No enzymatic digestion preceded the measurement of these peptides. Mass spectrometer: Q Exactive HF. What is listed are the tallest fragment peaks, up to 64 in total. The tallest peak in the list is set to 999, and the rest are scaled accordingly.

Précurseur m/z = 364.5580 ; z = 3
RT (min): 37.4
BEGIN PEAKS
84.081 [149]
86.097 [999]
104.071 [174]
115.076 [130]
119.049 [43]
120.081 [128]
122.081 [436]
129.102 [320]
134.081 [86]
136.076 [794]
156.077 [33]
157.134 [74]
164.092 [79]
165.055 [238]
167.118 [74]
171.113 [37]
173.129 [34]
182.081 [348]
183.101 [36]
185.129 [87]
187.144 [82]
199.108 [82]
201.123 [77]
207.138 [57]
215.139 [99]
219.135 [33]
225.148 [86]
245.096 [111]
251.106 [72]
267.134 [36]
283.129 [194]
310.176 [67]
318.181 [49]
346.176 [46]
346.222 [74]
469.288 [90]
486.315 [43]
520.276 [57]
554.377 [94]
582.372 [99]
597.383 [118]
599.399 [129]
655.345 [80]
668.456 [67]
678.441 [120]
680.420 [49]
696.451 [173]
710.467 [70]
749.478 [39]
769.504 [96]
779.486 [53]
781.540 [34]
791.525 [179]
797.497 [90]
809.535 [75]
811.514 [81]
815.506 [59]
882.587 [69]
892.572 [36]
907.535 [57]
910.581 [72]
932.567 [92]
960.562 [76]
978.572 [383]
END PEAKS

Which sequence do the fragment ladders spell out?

The precursor m/z of 364.5580 at charge 3+ translates to a neutral mass of 1090.652 Da.

y ladder, read from the C-terminal end, beginning with water plus a proton (19.018):
y1 182.081: +163.063 = Y
y2 283.129: +101.048 = T
y(n) 907.535: +624.406 = a gap (residues unknown)
y(n) 978.572: +71.037 = A
Going from the last y ion to the whole peptide (MH+): 113.09 = L/I

b ladder (N-terminus first), start = proton (1.007):
b2 185.129: +184.122 = a gap consistent with A + L/I
b4 469.288: +284.159 = a gap consistent with Q + R
b5 582.372: +113.084 = L/I
b6 710.467: +128.095 = K
b7 809.535: +99.068 = V
b8 910.581: +101.046 = T
(MH+ - H2O) less the final b ion: 163.07 = Y

From these steps alone: LA<284.159>LKVTY. L = Leu or Ile.

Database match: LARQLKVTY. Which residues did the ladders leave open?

The gap of 284.159 is RQ, calculated 284.160.
The peptide's calculated mass is 1090.650 Da.

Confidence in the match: firm, 99%
Fragment ions: [(86.097, "L/I immonium"), (136.076, "Y immonium"), (978.572, "y8"), (182.081, "y1"), (283.129, "y2"), (791.525, "b7-H2O"), (84.081, "K-NH3 immonium"), (582.372, "b5"), (554.377, "a5"), (469.288, "b4"), (185.129, "b2"), (201.123, "internal VT"), (960.562, "y8-H2O"), (809.535, "b7"), (157.134, "a2"), (167.118, "b2-H2O"), (910.581, "b8"), (710.467, "b6"), (882.587, "a8"), (907.535, "y7"), (892.572, "b8-H2O"), (781.540, "a7"), (173.129, "internal VT-CO")]